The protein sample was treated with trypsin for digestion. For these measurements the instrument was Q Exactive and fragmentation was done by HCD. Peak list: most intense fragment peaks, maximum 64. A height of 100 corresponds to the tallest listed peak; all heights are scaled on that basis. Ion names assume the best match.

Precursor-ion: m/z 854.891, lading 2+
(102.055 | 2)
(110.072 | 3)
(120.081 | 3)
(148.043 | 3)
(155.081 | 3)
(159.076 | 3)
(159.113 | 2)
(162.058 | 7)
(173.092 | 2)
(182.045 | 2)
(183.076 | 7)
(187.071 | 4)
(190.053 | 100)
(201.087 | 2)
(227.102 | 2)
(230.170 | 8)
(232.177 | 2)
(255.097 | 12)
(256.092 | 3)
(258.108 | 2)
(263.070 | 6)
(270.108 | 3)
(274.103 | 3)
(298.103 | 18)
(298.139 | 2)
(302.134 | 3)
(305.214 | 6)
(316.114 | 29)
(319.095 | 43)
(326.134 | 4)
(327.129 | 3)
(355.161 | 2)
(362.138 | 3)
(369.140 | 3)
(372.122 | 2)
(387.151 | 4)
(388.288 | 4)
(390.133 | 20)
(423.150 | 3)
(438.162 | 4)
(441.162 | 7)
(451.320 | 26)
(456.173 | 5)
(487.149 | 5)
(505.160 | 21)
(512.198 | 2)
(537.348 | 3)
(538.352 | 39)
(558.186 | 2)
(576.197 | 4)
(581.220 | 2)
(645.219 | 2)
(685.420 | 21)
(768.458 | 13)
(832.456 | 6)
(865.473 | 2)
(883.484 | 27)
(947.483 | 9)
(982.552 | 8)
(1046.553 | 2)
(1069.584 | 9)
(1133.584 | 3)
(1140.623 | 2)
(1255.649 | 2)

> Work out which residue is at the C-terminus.
Lysine (K).

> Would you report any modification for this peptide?
Yes. On the peptide: acetylation on the N-terminus, oxidation on M1, oxidation on M9 and a TMTpro tag on K12.

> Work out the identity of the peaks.
E immonium = 102.055, F immonium = 120.081, internal AS = 159.076, a1 = 162.058, internal EA-CO = 173.092, internal EA-H2O = 183.076, internal AD = 187.071, b1 = 190.053, internal EA = 201.087, b2-CH4SO = 255.097, internal DAS-H2O = 256.092, internal ADA = 258.108, internal DM[+15.9949] = 263.070, internal DAS = 274.103, internal EAD-H2O = 298.103, internal SVD = 302.134, tag ion = 305.214, internal EAD = 316.114, b2 = 319.095, b3-CH4SO = 326.134, a3 = 362.138, b3-H2O = 372.122, internal EADA = 387.151, b3 = 390.133, b4-CH4SO = 441.162, y1 = 451.320, b4-H2O = 487.149, b4 = 505.160, b5-CH4SO = 512.198, y2 = 538.352, b5-H2O = 558.186, b5 = 576.197, b6-H2O = 645.219, y3 = 685.420, y4-CH4SO = 768.458, y4 = 832.456, y5-CH4SO = 883.484, y5 = 947.483, y6-CH4SO = 982.552, y6 = 1046.553, y7-CH4SO = 1069.584, y7 = 1133.584, y8-CH4SO = 1140.623, y9-CH4SO = 1255.649

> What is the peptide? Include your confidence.
[+42.0106]-M[+15.9949]EADASVDM[+15.9949]FSK[+304.2071]
Probability: 99%

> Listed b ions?
b1, b2, b3, b4 and b5.

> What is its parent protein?
Thioredoxin domain-containing protein 9 (TXNDC9, O14530), residues 1 to 12.